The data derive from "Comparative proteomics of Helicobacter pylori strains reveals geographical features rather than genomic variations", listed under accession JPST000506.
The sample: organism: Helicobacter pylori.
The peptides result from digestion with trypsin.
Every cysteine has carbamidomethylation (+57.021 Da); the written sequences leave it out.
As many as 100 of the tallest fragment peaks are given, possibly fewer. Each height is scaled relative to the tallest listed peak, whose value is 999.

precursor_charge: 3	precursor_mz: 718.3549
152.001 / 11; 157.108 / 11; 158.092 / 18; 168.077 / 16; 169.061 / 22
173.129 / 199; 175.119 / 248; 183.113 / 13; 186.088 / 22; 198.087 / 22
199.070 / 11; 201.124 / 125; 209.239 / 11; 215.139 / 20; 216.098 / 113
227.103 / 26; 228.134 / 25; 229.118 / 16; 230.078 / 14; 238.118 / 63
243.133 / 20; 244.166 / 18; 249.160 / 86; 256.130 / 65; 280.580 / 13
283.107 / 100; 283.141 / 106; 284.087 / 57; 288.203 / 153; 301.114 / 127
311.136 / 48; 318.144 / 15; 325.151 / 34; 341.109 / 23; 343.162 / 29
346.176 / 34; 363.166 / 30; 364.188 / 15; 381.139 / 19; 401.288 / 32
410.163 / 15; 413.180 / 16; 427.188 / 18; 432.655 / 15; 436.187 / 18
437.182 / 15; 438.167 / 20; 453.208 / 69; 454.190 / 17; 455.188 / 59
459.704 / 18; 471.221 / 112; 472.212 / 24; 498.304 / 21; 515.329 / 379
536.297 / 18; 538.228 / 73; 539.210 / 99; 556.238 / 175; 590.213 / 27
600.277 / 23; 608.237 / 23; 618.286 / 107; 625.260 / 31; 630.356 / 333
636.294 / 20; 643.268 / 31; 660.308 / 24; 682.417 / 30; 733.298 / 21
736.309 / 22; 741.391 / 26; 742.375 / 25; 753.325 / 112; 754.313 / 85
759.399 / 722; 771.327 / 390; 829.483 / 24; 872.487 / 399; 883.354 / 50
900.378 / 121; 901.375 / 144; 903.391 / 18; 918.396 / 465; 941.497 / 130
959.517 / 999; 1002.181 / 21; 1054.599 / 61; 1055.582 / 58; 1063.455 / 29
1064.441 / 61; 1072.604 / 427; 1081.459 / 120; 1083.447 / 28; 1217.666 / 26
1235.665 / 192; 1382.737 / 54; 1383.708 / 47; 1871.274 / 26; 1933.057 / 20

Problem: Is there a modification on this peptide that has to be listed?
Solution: No, nothing to report.

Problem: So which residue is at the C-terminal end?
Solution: Arginine, symbol R.

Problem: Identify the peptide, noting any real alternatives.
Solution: QGDPGTSQFYLSLEDNLLR
Est. probability: 99%

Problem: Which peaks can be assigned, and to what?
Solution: y(1) 175.119 | y(2) 288.203 | y(3) 401.288 | y(4) 515.329 | y(5) 630.356 | y(6) 759.399 | y(7) 872.487 | y(8) 959.517 | y(9) 1072.604 | y(10) 1235.665 | y(11) 1382.737 | b(2) 186.088 | b(3) 301.114 | b(5) 455.188 | b(6) 556.238 | b(7) 643.268 | b(8) 771.327 | b(9) 918.396 | b(10) 1081.459 | y(1)-H2O 157.108 | y(4)-NH3 498.304 | y(6)-H2O 741.391 | y(6)-NH3 742.375 | y(8)-H2O 941.497 | y(9)-H2O 1054.599 | y(9)-NH3 1055.582 | b(2)-H2O 168.077 | b(2)-NH3 169.061 | b(3)-H2O 283.107 | b(3)-NH3 284.087 | b(4)-NH3 381.139 | b(5)-H2O 437.182 | b(5)-NH3 438.167 | b(6)-H2O 538.228 | b(6)-NH3 539.210 | b(7)-H2O 625.260 | b(8)-H2O 753.325 | b(9)-H2O 900.378 | b(9)-NH3 901.375 | b(10)-H2O 1063.455 | b(10)-NH3 1064.441 | a(2) 158.092 | int(LS-CO) 173.129 | int(LS-H2O) 183.113 | int(SQ-H2O) 198.087 | int(LS) 201.124 | int(LE-CO) 215.139 | int(SQ) 216.098 | int(NL) 228.134 | int(DN) 230.078 | int(PGT-H2O) 238.118 | int(LE) 243.133 | int(PGT) 256.130 | int(FY) 311.136 | int(DNL) 343.162 | int(YLS-H2O) 346.176 | int(SQF) 363.166 | int(YLS) 364.188 | int(PGTSQ) 471.221 | int(PGTSQF) 618.286

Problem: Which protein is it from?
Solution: Protein translocase subunit SecA (secA, O25475, Helicobacter pylori), residues 538 to 556.

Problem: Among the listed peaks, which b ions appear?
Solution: b2, b3, b5, b6, b7, b8, b9 and b10.